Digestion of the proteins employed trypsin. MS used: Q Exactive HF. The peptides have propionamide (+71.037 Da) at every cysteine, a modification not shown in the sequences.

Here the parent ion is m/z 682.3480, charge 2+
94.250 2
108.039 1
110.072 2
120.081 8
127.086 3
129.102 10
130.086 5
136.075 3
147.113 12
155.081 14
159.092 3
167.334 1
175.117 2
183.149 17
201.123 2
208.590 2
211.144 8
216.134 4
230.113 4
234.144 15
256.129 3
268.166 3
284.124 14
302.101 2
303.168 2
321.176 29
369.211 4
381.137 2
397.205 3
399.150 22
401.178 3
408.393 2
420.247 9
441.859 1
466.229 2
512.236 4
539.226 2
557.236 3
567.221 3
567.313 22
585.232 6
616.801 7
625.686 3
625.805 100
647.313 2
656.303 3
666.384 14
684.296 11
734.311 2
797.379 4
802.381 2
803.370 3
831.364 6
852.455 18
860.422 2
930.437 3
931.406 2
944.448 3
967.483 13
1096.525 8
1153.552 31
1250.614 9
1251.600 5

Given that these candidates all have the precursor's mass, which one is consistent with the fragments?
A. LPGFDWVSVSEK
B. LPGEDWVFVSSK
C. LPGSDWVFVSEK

The peptide is LPGEDWVFVSSK (B). Matches among the b and y ions: 7 for A, 18 for B and 8 for C.

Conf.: almost certain
Peak assignments:
y1 +K	147.113
y2 +S	234.144
y3 +S	321.176
y4 +V	420.247
y5 +F	567.313
y6 +V	666.384
y7 +W	852.455
y8 +D	967.483
y9 +E	1096.525
y10 +G	1153.552
y11 +P	1250.614
y11^2+	625.805
b2 +LP	211.144
b3 +G	268.166
b4 +E	397.205
b5 +D	512.236
b7 +WV	797.379
b8 +F	944.448
y1-H2O	129.102
y1-NH3	130.086
y2-H2O	216.134
y3-H2O	303.168
y11-H2O^2+	616.801
a2	183.149
a4	369.211
internal PG-CO	127.086
internal PG	155.081
internal PGE	284.124
internal PGED	399.150
internal DWV	401.178
internal PGEDW	585.232
internal PGEDWV	684.296
immonium F	120.081
immonium W	159.092